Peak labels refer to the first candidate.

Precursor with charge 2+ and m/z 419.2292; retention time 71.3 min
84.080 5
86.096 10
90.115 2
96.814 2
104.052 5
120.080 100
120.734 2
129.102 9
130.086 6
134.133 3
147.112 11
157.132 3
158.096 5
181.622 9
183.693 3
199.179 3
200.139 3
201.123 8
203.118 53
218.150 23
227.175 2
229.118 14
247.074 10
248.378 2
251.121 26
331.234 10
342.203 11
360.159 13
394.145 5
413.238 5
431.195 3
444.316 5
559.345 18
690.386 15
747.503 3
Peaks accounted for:
  84.08 K-17 immonium
  86.10 L/I immonium
  104.05 M immonium
  120.08 F immonium
  129.10 y1-18
  130.09 y1-17
  147.11 y1
  199.18 internal LL-28
  200.14 y2-18
  201.12 y2-17
  218.15 y2
  227.18 internal LL
  229.12 internal DL
  247.07 internal MD
  251.12 a2
  331.23 y3
  342.20 internal DLL
  360.16 internal MDL
  394.15 b3
  413.24 internal DLLA
  444.32 y4
  559.35 y5
  690.39 y6
Candidates:
  FMDLLAK, probability 0.99
Mods: none; Elemental formula: C39H64N8O10S; Theoretical neutral mass: 836.4466 Da; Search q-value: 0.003; Observed mass: 836.444 Da; Termini: one end was not made by the enzyme; Residues whose order the peaks leave open: none

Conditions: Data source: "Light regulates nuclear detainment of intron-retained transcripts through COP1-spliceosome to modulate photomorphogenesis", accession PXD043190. The sample under study is from Arabidopsis thaliana. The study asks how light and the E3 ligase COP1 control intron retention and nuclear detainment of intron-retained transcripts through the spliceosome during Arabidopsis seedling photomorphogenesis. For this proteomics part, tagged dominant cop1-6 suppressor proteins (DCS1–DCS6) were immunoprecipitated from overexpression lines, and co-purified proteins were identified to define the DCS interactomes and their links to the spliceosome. Conditions of this sample: genotype: DCS2 overexpression (YFP tag); treatment: immunoprecipitation bait DCS2 (YFP tag). Proteolysis was carried out with trypsin. The measurements used Orbitrap Fusion as the mass spectrometer and HCD for fragmentation.